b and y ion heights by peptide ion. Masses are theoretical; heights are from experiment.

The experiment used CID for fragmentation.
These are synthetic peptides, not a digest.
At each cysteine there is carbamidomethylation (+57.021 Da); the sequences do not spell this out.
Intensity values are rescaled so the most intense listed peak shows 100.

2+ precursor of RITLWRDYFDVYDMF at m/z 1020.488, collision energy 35
471.269 8 b7^2
484.324 1 b4
626.335 2 b9^2
670.404 3 b5
674.285 2 y5
683.849 53 b10^2
685.790 2 y10^2
733.383 2 b11^2
814.915 3 b12^2
826.505 2 b6
872.428 100 b13^2
885.895 9 y13^2
937.948 7 b14^2
941.532 7 b7
942.437 3 y14^2
1099.444 2 y8

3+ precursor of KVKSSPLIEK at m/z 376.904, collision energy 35
147.113 20 y1
300.192 100 y5^2
314.195 20 b6^2
343.708 10 y6^2
356.266 10 b3
370.737 70 b7^2
389.239 40 y3
427.279 10 b8^2
491.800 30 b9^2
500.806 40 y9^2
502.324 20 y4
530.330 20 b5
599.376 20 y5

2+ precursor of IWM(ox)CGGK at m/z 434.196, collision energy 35
147.113 4 y1
204.134 2 y2
211.097 2 y4^2
261.156 7 y3
300.171 37 b2
377.654 29 y6^2
421.186 17 y4
447.206 2 b3
568.222 100 y5
607.237 5 b4
664.258 2 b5
721.280 18 b6
754.301 33 y6

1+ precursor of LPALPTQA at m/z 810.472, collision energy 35
282.181 5 b3
319.161 2 y3
395.265 9 b4
416.214 100 y4
492.318 2 b5
529.298 18 y5
593.366 7 b6
600.335 2 y6
697.388 12 y7
721.424 33 b7

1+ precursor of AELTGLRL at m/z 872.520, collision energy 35
288.203 1 y2
401.287 1 y3
458.309 3 y4
472.240 3 b5
559.356 18 y5
585.324 6 b6
672.440 100 y6
741.425 25 b7
801.483 3 y7

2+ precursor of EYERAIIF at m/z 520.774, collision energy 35
166.086 54 y1
279.170 100 y2
293.113 4 b2
310.200 1 y5^2
374.721 1 y6^2
381.693 13 b6^2
392.254 4 y3
422.156 4 b3
438.235 90 b7^2
456.253 4 y7^2
463.292 6 y4
619.393 2 y5
649.294 6 b5
748.435 8 y6
762.378 71 b6
875.462 78 b7
911.499 4 y7

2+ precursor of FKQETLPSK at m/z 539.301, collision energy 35
234.145 5 y2
267.140 4 b4^2
273.168 2 y5^2
276.171 33 b2
331.198 52 y3
404.229 16 b3
444.282 10 y4
465.766 24 y8^2
466.248 10 b8^2
533.272 9 b4
545.329 6 y5
634.320 5 b5
674.372 32 y6
747.404 27 b6
802.430 100 y7
844.456 2 b7
930.525 2 y8
931.488 8 b8

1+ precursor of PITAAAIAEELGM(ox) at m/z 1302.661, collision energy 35
383.229 2 b4
454.266 6 b5
525.303 23 b6
594.244 2 y5
638.387 31 b7
665.281 5 y6
709.424 23 b8
778.365 6 y7
838.467 31 b9
849.402 6 y8
920.439 4 y9
967.509 100 b10
991.477 4 y10
1080.594 96 b11
1092.524 4 y11
1137.615 56 b12

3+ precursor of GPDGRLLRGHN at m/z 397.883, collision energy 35
133.061 7 y1
155.081 4 b2
242.119 2 b5^2
270.120 8 y2
298.661 1 b6^2
327.141 6 y3
355.209 10 y6^2
433.259 3 y7^2
461.764 40 b9^2
483.231 2 b5
519.284 36 y9^2
530.294 100 b10^2
567.810 4 y10^2

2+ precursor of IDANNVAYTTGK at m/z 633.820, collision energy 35
204.134 6 y2
229.118 19 b2
300.155 9 b3
305.182 20 y3
406.230 68 y4
414.198 8 b4
484.246 2 y9^2
519.764 13 y10^2
528.241 15 b5
569.293 58 y5
577.278 5 y11^2
627.310 12 b6
640.330 100 y6
698.347 10 b7
739.398 44 y7
853.441 28 y8
861.410 19 b8
962.458 4 b9
967.484 28 y9
1038.521 58 y10
1063.505 3 b10
1153.548 17 y11

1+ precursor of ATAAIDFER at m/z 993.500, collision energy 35
315.166 2 b4
428.250 2 b5
451.230 100 y3
543.277 3 b6
566.257 9 y4
679.341 3 y5
690.346 3 b7
750.378 7 y6
819.388 3 b8
821.415 11 y7
922.463 2 y8

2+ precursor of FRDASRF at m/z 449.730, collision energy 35
166.086 1 y1
304.177 5 b2
322.187 4 y2
367.191 16 b6^2
376.196 100 y6^2
409.219 3 y3
419.204 9 b3
480.257 9 y4
490.241 2 b4
577.273 3 b5
595.283 13 y5

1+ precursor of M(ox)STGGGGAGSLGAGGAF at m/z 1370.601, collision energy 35
422.203 3 y5
479.225 10 y6
592.309 19 y7
635.245 4 b8
679.341 17 y8
692.267 8 b9
736.362 36 y9
779.299 7 b10
807.400 15 y10
864.421 25 y11
892.383 21 b11
921.442 33 y12
949.404 10 b12
978.464 22 y13
1020.441 33 b13
1035.485 64 y14
1077.463 18 b14
1134.484 22 b15
1136.533 39 y15
1205.521 100 b16
1223.565 4 y16

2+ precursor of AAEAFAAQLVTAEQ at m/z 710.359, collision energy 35
272.124 4 b3
276.119 6 y2
343.161 5 b4
347.156 6 y3
448.204 36 y4
490.230 25 b5
547.272 16 y5
561.267 36 b6
632.304 42 b7
660.356 65 y6
760.362 53 b8
788.415 17 y7
859.452 21 y8
873.446 28 b9
930.489 12 y9
972.515 100 b10
1073.563 20 b11
1077.557 6 y10
1144.600 21 b12
1148.595 2 y11
1273.642 32 b13